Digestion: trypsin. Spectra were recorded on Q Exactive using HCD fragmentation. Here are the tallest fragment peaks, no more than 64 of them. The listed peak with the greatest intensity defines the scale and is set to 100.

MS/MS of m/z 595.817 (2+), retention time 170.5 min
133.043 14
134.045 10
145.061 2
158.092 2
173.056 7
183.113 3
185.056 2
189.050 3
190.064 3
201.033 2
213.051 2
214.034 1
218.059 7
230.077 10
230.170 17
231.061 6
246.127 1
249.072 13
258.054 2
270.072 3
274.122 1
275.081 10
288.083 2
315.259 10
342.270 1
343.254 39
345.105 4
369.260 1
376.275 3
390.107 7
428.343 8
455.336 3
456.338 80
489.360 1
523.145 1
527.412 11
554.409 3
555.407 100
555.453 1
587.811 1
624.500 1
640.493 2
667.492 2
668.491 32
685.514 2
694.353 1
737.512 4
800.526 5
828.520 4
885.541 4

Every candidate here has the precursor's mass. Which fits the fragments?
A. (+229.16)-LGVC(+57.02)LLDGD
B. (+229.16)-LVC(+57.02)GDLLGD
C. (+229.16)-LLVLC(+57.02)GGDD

The answer is C, (+229.16)-LLVLC(+57.02)GGDD.

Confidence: 99%
Ion assignments:
- 133.043: C(cam) immonium
- 134.045: y1
- 145.061: internal GD-CO
- 173.056: internal GD
- 190.064: internal C(+57.02)G-CO
- 218.059: internal C(+57.02)G
- 230.077: internal GGD
- 230.170: whole tag
- 231.061: y2-H2O
- 246.127: internal LC(+57.02)-CO
- 249.072: y2
- 274.122: internal LC(+57.02)
- 275.081: internal C(+57.02)GG
- 288.083: y3-H2O
- 315.259: a1
- 343.254: b1
- 345.105: y4-H2O
- 390.107: internal C(+57.02)GGD
- 428.343: a2
- 456.338: b2
- 523.145: y5
- 527.412: a3
- 555.407: b3
- 640.493: a4
- 668.491: b4
- 800.526: a5
- 828.520: b5
- 885.541: b6